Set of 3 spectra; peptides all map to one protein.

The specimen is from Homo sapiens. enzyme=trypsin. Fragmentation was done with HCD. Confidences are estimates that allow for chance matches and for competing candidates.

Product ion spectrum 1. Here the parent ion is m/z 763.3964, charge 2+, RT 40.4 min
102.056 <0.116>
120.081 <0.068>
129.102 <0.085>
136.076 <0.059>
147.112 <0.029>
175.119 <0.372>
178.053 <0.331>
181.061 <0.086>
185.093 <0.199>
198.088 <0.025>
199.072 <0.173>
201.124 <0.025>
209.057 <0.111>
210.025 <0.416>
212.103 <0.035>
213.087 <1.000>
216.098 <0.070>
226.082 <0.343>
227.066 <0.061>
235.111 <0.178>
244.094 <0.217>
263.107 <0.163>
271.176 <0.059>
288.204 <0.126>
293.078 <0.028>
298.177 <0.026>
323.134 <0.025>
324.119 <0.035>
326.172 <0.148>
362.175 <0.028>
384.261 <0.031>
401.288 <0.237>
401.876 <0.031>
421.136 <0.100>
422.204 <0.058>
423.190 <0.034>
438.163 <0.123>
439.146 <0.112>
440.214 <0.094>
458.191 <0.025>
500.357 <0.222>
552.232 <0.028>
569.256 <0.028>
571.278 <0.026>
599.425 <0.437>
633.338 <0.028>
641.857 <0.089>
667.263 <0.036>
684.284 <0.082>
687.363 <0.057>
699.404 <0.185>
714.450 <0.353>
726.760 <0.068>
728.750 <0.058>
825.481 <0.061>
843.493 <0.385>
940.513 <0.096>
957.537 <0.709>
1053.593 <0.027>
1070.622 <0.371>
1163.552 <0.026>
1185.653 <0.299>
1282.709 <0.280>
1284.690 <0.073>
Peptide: ENPDLNEDVVLIR (almost certain)
Identified fragments:
102.06  a1
175.12  y1
185.09  int(PD-28)
212.10  int(NP)
213.09  int(PD)
216.10  a2
226.08  b2-18
227.07  b2-17
244.09  b2
271.18  y2-17
288.20  y2
323.13  b3-18
324.12  b3-17
326.17  int(PDL)
384.26  y3-17
401.29  y3
438.16  b4-18
439.15  b4-17
440.21  int(NPDL)
458.19  int(NEDV)
500.36  y4
552.23  b5-17
569.26  b5
599.43  y5
633.34  y11-17^2+
641.86  y11^2+
684.28  int(PDLNED)
714.45  y6
825.48  y7-18
843.49  y7
940.51  y8-17
957.54  y8
1053.59  y9-17
1070.62  y9
1185.65  y10
1282.71  y11

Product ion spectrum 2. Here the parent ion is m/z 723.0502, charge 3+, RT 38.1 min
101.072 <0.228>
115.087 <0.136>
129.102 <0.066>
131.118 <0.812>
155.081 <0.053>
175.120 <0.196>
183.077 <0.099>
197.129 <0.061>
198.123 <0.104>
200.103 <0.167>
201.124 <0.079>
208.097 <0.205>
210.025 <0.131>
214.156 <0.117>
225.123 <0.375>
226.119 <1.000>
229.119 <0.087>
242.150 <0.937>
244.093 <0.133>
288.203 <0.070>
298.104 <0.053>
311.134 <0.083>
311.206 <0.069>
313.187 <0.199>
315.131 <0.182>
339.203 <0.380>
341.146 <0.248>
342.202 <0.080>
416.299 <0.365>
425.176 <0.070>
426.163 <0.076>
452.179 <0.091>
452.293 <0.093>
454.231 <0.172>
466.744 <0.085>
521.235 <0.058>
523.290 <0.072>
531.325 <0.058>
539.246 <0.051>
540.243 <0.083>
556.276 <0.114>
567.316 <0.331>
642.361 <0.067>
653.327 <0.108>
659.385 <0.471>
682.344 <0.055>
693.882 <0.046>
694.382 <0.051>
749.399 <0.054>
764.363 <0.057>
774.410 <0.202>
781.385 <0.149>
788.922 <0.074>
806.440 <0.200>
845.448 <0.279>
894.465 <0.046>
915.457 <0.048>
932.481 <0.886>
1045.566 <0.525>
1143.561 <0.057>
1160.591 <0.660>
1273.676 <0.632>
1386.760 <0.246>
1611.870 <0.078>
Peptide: LQAQDPQILDISADQDKIR (almost certain)
Identified fragments:
101.07  immonium Q
175.12  y1
198.12  int(PQ-28)
200.10  int(QA)
201.12  int(IS)
214.16  a2
225.12  b2-17
226.12  int(PQ)
229.12  int(LD)
242.15  b2
244.09  int(QD)
288.20  y2
313.19  b3
315.13  int(AQD)
339.20  int(PQI)
341.15  int(QDP)
342.20  int(ILD)
416.30  y3
454.23  int(DPQI)
466.74  y8^2+
523.29  y9^2+
531.33  y4
539.25  b5-17
556.28  b5
567.32  int(PQILD)
642.36  y5-17
653.33  b6
659.39  y5
693.88  y12^2+
694.38  y12^2+ iso1
749.40  y13-17^2+
764.36  b7-17
774.41  y6
781.39  b7
806.44  y14^2+
845.45  y7
894.47  b8
915.46  y8-17
932.48  y8
1045.57  y9
1143.56  y10-17
1160.59  y10
1273.68  y11
1386.76  y12
1611.87  y14

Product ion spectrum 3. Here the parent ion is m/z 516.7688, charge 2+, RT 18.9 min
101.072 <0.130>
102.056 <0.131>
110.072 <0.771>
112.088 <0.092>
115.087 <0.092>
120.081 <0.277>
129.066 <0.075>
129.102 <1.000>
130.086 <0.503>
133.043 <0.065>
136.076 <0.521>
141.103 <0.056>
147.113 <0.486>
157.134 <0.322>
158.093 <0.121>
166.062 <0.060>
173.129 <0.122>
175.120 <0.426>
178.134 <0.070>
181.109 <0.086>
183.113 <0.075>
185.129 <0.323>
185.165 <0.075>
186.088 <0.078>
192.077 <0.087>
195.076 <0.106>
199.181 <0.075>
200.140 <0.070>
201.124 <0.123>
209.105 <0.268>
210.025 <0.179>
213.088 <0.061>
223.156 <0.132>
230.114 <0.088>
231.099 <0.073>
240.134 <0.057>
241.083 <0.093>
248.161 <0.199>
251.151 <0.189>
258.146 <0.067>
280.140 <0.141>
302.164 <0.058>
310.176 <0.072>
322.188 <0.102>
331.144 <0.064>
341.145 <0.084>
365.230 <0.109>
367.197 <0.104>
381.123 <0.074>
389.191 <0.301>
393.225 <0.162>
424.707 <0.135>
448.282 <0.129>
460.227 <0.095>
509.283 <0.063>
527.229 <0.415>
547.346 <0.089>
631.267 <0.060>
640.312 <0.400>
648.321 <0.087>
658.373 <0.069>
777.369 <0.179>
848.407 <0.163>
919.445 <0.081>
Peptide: LAAHIC[Carbamidomethyl]GYK (almost certain)
Identified fragments:
110.07  immonium H
129.10  y1-18
130.09  y1-17
133.04  immonium C(cam)
136.08  immonium Y
147.11  y1
157.13  a2
181.11  int(AH-28)
185.13  b2
209.11  int(AH)
223.16  int(HI-28)
251.15  int(HI)
280.14  int(AAH)
310.18  y2
322.19  int(AHI)
331.14  int(IC[Carbamidomethyl]G)
365.23  a4
367.20  y3
381.12  int(C[Carbamidomethyl]GY)
389.19  y6^2+
393.23  b4
424.71  y7^2+
460.23  y8^2+
527.23  y4
640.31  y5
777.37  y6
848.41  y7
919.45  y8

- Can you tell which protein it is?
  Dynein axonemal heavy chain 6 (DNAH6, Q9C0G6).